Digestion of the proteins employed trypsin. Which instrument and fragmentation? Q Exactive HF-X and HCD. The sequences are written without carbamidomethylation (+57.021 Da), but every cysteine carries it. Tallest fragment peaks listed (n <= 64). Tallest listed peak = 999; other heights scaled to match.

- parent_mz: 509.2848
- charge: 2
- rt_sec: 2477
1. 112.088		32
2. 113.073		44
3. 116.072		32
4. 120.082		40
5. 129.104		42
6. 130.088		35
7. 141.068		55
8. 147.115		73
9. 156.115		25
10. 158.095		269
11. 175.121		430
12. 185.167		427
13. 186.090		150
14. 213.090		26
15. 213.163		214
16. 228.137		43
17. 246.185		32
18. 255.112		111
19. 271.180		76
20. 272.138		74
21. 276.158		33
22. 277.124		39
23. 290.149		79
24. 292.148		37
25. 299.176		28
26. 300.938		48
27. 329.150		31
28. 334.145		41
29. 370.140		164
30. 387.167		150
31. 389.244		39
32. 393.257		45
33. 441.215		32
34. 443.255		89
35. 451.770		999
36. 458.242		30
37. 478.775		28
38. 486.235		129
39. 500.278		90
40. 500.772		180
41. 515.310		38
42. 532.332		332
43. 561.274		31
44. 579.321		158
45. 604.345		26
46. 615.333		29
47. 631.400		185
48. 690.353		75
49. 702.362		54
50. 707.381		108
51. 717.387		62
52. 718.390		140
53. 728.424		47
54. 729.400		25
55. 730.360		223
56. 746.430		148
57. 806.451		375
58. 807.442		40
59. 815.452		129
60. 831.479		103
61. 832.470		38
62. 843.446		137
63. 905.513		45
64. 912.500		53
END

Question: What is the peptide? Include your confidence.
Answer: DRDVPFLR
Certainty: 0.99

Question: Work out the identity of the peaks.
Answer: 175.12 [y1], 532.33 [y4], 631.40 [y5], 746.43 [y6], 451.77 [y7^2], 272.14 [b2], 387.17 [b3], 486.24 [b4], 292.15 [b5^2], 730.36 [b6], 843.45 [b7], 158.10 [y1-17], 271.18 [y2-17], 728.42 [y6-18], 729.40 [y6-17], 443.26 [y7-17^2], 255.11 [b2-17], 370.14 [b3-17], 458.24 [a4], 702.36 [a6], 815.45 [a7], 500.28 [parent-18^2], 500.77 [parent-17^2], 112.09 [imm(R-17)], 120.08 [imm(F)]
Probably mixed in: LVVQGEFVK, 2+, precursor 509.81. Ions: 147.12 [y1], 213.16 [b2], 246.19 [y2], 393.26 [y3], 579.32 [y5], 707.38 [y6], 806.45 [y7]